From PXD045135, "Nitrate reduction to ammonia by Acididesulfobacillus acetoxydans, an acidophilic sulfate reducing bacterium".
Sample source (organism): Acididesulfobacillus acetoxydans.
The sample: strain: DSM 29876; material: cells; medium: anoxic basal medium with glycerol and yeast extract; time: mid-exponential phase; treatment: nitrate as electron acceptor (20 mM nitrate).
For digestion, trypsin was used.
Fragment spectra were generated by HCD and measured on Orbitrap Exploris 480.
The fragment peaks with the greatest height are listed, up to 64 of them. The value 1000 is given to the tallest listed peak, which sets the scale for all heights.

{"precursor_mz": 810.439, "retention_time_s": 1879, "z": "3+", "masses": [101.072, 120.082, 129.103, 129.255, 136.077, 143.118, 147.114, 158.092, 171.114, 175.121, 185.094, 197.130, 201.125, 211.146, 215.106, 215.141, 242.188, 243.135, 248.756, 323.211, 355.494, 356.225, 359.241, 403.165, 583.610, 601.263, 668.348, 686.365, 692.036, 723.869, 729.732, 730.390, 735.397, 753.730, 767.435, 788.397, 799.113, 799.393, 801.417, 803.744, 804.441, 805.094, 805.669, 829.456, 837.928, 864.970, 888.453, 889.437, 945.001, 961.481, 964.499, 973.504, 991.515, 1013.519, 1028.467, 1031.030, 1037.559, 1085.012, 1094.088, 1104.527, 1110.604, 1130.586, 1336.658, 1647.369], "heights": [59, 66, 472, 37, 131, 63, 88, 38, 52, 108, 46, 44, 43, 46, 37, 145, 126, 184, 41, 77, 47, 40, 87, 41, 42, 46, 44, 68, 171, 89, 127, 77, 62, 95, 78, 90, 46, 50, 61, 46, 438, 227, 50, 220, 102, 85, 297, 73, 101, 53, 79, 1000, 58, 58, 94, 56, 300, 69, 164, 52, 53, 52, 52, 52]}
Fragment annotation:
101.072,immonium Q
143.118,int GL-CO
158.092,y1-NH3+
171.114,int GL
175.121,y1+
201.125,int TV
215.141,a2+
242.188,int LK
243.135,b2+
356.225,b3+
359.241,y3+
692.036,y18+++
723.869,y12++
729.732,y19+++
788.397,y13++
804.441,parent-H2O+++
837.928,y14++
888.453,y15++
945.001,y16++
964.499,y17-H2O++
973.504,y17++
1037.559,y18++
1094.088,y19++
Peptide: EILKGLTVEQAQAMTRWDLAR (99%)
Modified residues: none
Intensity explained: 55%
Backbone bonds with an ion: 10 of 20
Species: Acididesulfobacillus acetoxydans